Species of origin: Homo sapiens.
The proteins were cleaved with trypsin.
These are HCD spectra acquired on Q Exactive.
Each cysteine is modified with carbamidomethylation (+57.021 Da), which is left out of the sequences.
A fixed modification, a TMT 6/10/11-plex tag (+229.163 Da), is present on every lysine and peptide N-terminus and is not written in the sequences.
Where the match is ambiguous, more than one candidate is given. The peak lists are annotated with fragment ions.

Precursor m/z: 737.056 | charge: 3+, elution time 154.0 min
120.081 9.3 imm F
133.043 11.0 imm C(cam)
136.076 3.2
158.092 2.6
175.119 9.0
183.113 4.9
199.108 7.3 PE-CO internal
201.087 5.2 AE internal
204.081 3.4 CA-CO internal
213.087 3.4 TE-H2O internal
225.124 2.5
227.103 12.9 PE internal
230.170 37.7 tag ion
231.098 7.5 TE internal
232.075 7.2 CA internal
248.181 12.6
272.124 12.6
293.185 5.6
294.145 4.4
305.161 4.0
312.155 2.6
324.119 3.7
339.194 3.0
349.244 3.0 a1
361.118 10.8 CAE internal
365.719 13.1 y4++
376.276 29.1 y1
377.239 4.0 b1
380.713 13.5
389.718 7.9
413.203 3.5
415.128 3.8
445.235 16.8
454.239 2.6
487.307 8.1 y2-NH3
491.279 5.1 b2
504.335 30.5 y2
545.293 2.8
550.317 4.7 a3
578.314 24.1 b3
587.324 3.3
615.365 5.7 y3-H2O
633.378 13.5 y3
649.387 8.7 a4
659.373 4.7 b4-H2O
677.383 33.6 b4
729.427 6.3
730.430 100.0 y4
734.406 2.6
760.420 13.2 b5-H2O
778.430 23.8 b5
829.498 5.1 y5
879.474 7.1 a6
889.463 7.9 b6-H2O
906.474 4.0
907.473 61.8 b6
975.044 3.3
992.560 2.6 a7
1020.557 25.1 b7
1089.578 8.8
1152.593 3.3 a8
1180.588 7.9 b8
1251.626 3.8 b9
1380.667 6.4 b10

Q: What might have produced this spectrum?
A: FNSVTELCAEVPEQK
Confidence: very high, 99%
Other possibilities: nothing close